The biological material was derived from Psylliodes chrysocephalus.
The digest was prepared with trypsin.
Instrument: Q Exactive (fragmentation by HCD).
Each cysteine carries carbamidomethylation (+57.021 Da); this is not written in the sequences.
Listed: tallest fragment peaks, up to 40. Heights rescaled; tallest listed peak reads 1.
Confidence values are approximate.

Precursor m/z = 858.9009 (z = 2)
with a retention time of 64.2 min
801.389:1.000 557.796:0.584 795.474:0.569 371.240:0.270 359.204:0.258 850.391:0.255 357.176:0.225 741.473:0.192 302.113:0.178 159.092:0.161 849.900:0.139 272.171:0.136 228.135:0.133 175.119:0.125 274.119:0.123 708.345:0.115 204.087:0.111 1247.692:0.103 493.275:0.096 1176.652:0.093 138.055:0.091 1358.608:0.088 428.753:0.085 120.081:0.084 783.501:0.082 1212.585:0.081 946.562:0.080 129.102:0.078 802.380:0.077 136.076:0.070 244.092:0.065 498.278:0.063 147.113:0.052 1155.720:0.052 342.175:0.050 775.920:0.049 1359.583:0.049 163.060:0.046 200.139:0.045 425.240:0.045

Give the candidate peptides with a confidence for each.
DWWDEEDLLRPSR - 99%

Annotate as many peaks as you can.
801.389 y12^2+; 557.796 y9^2+; 371.240 y6^2+; 359.204 y3; 850.391 p-17^2+; 741.473 y6; 302.113 b2; 159.092 imm W; 849.900 p-18^2+; 175.119 y1; 274.119 a2; 708.345 y11^2+; 493.275 y8^2+; 1358.608 b10; 428.753 y7^2+; 1212.585 y10-17; 498.278 y4-17; 342.175 y3-17

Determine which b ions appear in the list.
b2 and b10.

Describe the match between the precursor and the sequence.
Against the calculated m/z of 858.9025, the error is -1.8 ppm.

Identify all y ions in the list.
y1, y3, y6, y7, y8, y9, y11 and y12.